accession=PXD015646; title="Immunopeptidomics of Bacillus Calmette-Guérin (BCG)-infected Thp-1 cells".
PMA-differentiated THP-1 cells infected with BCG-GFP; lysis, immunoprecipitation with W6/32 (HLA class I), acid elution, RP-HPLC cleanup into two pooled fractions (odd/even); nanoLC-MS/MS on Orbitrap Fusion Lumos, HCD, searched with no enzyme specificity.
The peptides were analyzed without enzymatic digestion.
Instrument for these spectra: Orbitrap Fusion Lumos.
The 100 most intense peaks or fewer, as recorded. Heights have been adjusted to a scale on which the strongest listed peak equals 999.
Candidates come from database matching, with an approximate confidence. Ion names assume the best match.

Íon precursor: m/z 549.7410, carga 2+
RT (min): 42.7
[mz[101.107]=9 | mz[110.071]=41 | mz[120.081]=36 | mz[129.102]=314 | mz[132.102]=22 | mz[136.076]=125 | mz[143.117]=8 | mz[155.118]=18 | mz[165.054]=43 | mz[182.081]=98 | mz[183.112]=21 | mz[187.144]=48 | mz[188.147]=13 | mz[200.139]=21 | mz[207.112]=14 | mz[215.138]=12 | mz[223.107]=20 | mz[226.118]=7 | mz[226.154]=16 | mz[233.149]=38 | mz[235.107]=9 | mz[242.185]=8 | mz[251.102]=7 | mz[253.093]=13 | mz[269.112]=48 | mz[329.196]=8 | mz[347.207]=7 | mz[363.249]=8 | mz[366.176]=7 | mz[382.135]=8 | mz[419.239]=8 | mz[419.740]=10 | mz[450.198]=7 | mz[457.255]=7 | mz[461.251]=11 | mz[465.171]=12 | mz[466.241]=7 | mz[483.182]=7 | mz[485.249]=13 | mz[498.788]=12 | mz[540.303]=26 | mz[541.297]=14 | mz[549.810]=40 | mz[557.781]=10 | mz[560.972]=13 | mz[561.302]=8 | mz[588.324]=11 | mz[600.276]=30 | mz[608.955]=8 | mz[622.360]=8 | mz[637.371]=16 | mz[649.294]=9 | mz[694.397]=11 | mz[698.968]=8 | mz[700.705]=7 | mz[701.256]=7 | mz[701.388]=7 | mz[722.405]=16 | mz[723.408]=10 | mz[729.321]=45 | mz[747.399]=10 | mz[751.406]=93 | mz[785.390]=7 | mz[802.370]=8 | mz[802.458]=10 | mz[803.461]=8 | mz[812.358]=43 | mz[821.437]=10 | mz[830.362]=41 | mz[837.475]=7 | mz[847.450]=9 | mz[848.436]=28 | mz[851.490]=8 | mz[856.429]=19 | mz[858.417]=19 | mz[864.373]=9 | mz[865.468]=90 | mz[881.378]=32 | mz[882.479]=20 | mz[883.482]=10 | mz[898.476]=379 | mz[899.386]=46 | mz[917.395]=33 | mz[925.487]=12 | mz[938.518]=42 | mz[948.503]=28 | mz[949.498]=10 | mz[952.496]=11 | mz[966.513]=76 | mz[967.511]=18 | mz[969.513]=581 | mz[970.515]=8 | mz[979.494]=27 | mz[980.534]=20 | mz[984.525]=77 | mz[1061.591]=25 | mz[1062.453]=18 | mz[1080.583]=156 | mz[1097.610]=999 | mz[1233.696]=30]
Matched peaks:
136.076: Imm-Y
182.081: y1
269.112: y2
899.386: b8-18
729.321: b6
812.358: b7-18
110.071: Imm-H
830.362: b7
917.395: b8
600.276: b5
207.112: a2
485.249: b4
235.107: b2
864.373: y7
802.370: a7
450.198: b8-18(2+)
457.255: a4
251.102: y2-18
Likeliest peptide: YAIHDETSY
P(correct): 90%
Formula: C49H67N11O18 | Theoretical neutral mass: 1097.4666 Da | Error: +0.8 ppm | Share of listed intensity explained: 14% | Backbone bonds with an ion: 6 of 8 | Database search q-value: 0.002 | Source protein: Breast cancer type 2 susceptibility protein (BRCA2, P51587) | Protein positions: 592-600 | Order not fixed by the main ion series: Y1-A2, I3-H4